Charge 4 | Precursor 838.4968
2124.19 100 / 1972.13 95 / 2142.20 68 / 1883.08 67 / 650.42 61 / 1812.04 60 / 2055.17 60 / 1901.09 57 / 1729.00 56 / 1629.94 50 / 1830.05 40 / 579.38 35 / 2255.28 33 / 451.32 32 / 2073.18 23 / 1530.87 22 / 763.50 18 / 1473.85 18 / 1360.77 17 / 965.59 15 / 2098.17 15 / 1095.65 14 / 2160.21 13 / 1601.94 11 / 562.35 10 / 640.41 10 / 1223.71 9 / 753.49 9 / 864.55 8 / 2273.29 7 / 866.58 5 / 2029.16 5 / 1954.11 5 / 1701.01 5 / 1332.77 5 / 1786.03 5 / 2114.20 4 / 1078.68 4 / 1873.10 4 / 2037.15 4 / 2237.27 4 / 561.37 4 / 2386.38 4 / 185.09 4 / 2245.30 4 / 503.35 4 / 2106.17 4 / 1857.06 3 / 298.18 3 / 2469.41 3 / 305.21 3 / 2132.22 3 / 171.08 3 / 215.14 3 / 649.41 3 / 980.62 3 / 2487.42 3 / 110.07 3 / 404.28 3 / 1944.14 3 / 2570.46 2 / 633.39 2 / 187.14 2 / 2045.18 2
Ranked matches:
1. [TMTpro]-VVHLLNDQHLGVVTAATSLITTLAQK[TMTpro], 99%
Mods: a TMTpro tag on the N-terminus and a TMTpro tag on K26; Precursor error: -0.0 ppm; Share of listed intensity explained: 86%; Bond coverage: 25 of 25; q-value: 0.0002; Protein: AP-2 complex subunit alpha-2 (Ap2a2, P18484); Position in protein: 192-217; Observed mass: 3349.958 Da; Residues the ladder does not order: none
Peak labels:
imm. H: 110.07
int. IT-CO: 187.14
int. IT: 215.14
whole tag: 305.21
b1: 404.28
y1: 451.32
b2: 503.35
y2-H2O: 561.37
y2-NH3: 562.35
y2: 579.38
y3-NH3: 633.39
b3: 640.41
y3: 650.42
b4: 753.49
y4: 763.50
y5: 864.55
b5: 866.58
y6: 965.59
b6: 980.62
y7: 1078.68
b7: 1095.65
b8: 1223.71
a9: 1332.77
b9: 1360.77
b10: 1473.85
b11: 1530.87
a12: 1601.94
b12: 1629.94
a13: 1701.01
b13: 1729.00
b14-H2O: 1812.04
b14: 1830.05
a15: 1873.10
b15-H2O: 1883.08
b15: 1901.09
a16: 1944.14
b16-H2O: 1954.11
b16: 1972.13
a17: 2045.18
b17-H2O: 2055.17
b17: 2073.18
a18: 2132.22
b18-H2O: 2142.20
b18: 2160.21
a19: 2245.30
b19-H2O: 2255.28
b19: 2273.29
b20: 2386.38
b21-H2O: 2469.41
b21: 2487.42
b22-H2O: 2570.46

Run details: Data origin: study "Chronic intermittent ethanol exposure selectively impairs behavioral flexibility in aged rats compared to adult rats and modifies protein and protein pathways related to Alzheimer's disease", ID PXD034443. Derived from Rattus norvegicus. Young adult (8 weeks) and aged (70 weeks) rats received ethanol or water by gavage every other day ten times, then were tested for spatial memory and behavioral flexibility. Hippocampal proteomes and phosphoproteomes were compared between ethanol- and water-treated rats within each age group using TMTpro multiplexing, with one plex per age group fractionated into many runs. Sample details: material: hippocampus; time: aged (70 weeks old at start); tmt mix: ethanol gavage and water gavage rats; fraction: 9. Digestion: trypsin. Instrument: Q Exactive HF.